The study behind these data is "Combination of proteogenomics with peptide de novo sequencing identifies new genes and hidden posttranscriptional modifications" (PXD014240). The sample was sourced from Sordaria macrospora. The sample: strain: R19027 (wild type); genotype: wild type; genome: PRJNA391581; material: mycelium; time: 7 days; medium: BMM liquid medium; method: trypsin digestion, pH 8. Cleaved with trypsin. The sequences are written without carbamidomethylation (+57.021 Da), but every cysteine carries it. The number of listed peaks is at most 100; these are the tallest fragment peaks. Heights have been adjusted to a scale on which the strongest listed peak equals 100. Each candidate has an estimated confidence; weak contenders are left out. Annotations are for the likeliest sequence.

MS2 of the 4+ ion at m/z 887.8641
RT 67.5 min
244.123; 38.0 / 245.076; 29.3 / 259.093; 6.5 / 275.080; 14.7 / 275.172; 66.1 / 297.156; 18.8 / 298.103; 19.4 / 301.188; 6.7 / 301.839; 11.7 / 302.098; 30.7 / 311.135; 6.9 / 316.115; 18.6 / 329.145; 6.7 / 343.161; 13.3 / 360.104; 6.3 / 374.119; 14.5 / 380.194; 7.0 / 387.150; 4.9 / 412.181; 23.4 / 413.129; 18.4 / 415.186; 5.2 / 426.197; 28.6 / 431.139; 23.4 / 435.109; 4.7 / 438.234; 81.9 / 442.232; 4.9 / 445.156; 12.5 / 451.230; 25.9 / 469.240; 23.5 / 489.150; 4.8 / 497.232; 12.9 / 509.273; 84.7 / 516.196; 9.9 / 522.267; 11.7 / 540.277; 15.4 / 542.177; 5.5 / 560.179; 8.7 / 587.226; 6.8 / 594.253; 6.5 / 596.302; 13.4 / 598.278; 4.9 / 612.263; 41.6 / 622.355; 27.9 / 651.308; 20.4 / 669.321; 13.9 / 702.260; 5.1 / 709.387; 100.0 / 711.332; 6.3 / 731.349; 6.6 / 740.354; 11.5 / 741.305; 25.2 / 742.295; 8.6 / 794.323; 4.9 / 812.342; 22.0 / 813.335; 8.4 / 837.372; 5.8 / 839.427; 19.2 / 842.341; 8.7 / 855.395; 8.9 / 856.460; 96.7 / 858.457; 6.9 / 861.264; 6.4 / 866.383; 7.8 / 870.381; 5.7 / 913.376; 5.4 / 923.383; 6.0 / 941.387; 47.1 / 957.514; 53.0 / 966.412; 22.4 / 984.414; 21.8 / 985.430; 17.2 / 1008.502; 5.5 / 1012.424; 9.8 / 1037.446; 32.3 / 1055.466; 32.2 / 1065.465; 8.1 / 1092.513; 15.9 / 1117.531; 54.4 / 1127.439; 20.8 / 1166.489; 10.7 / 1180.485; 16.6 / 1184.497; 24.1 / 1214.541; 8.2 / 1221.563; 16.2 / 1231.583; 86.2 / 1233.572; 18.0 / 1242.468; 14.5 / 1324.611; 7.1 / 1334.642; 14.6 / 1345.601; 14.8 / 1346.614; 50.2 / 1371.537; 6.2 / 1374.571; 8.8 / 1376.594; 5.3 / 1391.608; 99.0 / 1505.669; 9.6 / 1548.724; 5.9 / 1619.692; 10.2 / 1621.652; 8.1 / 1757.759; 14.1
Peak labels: y3 (275.172), y4 (438.234), y5 (509.273), y6 (622.355), y7 (709.387), y8 (856.460), y9 (957.514), y10 (1117.531), y11 (1231.583), y12 (1391.608), b6 (469.240), b7 (540.277), b8 (669.321), b9 (740.354), b10 (855.395), b11 (984.414), b12 (1055.466), b13 (1184.497), y8-NH3 (839.427), y11-NH3 (1214.541), y12-NH3 (1374.571), y15-NH3²⁺ (866.383), b5-H2O (380.194), b6-H2O (451.230), b7-H2O (522.267), b8-H2O (651.308), b10-H2O (837.372), b11-H2O (966.412), b12-H2O (1037.446), b13-H2O (1166.489), internal DE (245.076), internal EE (259.093), internal CN (275.080), internal PGAA (297.156), internal EAD-H2O (298.103), internal ADD (302.098), internal EAD (316.115), internal GAAE (329.145), internal AAEA (343.161), internal DDE (360.104), internal DEE (374.119), internal AEAD (387.150), internal PGAAE (426.197), internal EADD (431.139), internal CNC (435.109), internal EADE (445.156), internal DDEE (489.150), internal PGAAEA (497.232)
Sequence: AATPGAAEADEAEADDEEGEDLCNCTFSLAYGAK
Assignment confidence: probable
Chemical formula: C145H218N38O62S2; Calculated monoisotopic mass: 3547.4515 Da; Error: -6.8 ppm; Bonds covered: 18 of 33; Protein's organism: Sordaria macrospora; Neutral mass: 3547.427 Da